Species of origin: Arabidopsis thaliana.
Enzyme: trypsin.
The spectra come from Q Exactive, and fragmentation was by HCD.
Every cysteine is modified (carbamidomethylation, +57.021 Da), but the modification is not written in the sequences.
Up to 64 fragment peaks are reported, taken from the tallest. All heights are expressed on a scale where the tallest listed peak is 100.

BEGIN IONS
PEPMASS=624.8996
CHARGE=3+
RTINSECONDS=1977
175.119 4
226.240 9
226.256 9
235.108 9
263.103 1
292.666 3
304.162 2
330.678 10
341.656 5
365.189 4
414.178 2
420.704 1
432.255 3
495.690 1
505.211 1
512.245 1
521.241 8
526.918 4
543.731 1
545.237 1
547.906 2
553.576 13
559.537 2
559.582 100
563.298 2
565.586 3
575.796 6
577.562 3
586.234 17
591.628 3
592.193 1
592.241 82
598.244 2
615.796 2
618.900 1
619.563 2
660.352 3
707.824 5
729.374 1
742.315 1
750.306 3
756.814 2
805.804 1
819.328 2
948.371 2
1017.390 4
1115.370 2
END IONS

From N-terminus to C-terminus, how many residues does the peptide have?
Length: 14 residues.

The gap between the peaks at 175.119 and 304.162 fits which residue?
That is a gap of 129.043, so it matches glutamate (E) (residue mass 129.043).

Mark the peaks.
y1+	175.119
a2+	235.108
b2+	263.103
y2+	304.162
y5++	330.678
y6-H3PO4++	365.189
y6++	414.178
y3+	432.255
y4+	563.298
p-H3PO4+++	592.241
p-H2O+++	618.900
y5+	660.352
y6-H3PO4+	729.374
b6+	750.306
y12-H3PO4++	756.814
y12++	805.804
b7-H3PO4+	819.328
b8-H3PO4+	948.371
b9-H3PO4+	1115.370

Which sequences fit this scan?
DFSREDS[Phospho]ES[Phospho]PMKER 0.95

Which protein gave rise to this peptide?
At5g23680 (MQM1.5, Q9LSZ8), residues 198 to 211; number of other genes with the same peptide: 1.

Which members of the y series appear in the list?
y1, y2, y3, y4, y5, y6 and y12.

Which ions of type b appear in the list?
b2 and b6.

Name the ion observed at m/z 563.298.
The signal at m/z 563.298 corresponds to y4+, namely the last 4 residues (MKER), charge 1+.